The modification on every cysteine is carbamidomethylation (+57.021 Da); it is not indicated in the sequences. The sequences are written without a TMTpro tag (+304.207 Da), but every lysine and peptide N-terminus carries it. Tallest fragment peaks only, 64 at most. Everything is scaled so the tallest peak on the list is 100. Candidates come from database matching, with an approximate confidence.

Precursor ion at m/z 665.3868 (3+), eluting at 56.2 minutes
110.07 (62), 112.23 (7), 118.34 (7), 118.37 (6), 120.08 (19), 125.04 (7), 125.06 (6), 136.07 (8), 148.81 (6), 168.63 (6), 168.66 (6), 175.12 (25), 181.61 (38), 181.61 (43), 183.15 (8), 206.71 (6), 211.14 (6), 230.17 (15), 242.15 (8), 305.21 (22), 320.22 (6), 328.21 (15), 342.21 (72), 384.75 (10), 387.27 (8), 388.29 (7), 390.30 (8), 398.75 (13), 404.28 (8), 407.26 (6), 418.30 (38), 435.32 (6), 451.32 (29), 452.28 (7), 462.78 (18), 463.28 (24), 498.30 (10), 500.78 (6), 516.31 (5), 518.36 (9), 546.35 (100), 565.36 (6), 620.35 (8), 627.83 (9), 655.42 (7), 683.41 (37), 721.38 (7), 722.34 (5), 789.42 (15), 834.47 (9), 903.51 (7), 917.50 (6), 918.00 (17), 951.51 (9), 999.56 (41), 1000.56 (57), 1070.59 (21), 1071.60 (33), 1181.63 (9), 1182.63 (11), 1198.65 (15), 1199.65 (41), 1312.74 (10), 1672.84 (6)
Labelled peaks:
175.12 y1
387.27 y3
516.31 y4
789.42 y6
999.56 y8
1070.59 y9
1198.65 y10
418.30 b1
546.35 b2
683.41 b3
342.21 b3++
398.75 b4++
462.78 b5++
498.30 b6++
1181.63 y10-NH3
390.30 a1
518.36 a2
655.42 a3
183.15 int. PL-CO
211.14 int. PL
242.15 int. IQ
110.07 Imm-H
305.21 whole tag
1182.63 y10-NH3 M+1
Rank 1: LQHIQAPLSWELVR (high, 99%)
Modified residues: only the fixed ones | Formula: C86[13C]7H149N23[15N]2O23 | Calculated mass: 1993.1434 Da | Mass error: -2.4 ppm | Explained intensity: 52% | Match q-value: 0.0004 | Source protein: Thiol S-methyltransferase TMT1A (TMT1A, Q9H8H3) | Protein positions: 222-235 | Taxon: Homo sapiens | Order taken from the database: P7-L8, S9-W10, L12-V13

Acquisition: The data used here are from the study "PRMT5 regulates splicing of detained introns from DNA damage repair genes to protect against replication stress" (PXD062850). Sample origin: Homo sapiens. Recorded for this sample: material: Merkel cell carcinoma cells. The protease here was trypsin. The measurements used Orbitrap Eclipse as the mass spectrometer and HCD for fragmentation.